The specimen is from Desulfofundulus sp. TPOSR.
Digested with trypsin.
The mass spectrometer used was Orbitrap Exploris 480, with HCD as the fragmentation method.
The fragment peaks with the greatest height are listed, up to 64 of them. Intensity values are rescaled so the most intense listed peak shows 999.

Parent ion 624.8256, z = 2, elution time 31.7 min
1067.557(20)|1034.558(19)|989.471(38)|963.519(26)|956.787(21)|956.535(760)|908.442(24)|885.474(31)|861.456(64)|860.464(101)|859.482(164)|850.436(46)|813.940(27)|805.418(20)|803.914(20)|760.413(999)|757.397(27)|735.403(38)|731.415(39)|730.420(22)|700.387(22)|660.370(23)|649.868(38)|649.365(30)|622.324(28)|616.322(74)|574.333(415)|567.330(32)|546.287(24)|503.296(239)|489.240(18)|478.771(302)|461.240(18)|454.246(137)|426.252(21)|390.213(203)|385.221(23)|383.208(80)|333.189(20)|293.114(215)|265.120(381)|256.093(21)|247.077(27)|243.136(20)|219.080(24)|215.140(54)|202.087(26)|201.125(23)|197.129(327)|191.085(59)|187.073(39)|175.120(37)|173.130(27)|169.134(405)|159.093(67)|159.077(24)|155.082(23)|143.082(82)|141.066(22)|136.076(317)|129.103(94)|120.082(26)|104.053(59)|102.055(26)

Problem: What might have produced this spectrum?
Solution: YEPVWAIGTGR
Estimated probability: 99%

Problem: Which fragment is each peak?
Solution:
175.12 y1 +R
333.19 y3 +TG
390.21 y4 +G
503.30 y5 +I
574.33 y6 +A
760.41 y7 +W
859.48 y8 +V
956.54 y9 +P
478.77 y9(2+)
293.11 b2 +YE
489.24 b4 +PV
265.12 a2
461.24 a4
141.07 internal-GT-18
159.08 internal-GT
169.13 internal-PV-28
197.13 internal-PV
383.21 internal-PVW
454.25 internal-PVWA
567.33 internal-PVWAI
102.06 imm(E)
136.08 imm(Y)
159.09 imm(W)

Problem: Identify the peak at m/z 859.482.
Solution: Peak m/z 859.482 -> y8: the last 8 residues (VWAIGTGR), charge 1+.

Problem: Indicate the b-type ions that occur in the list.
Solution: b2 and b4.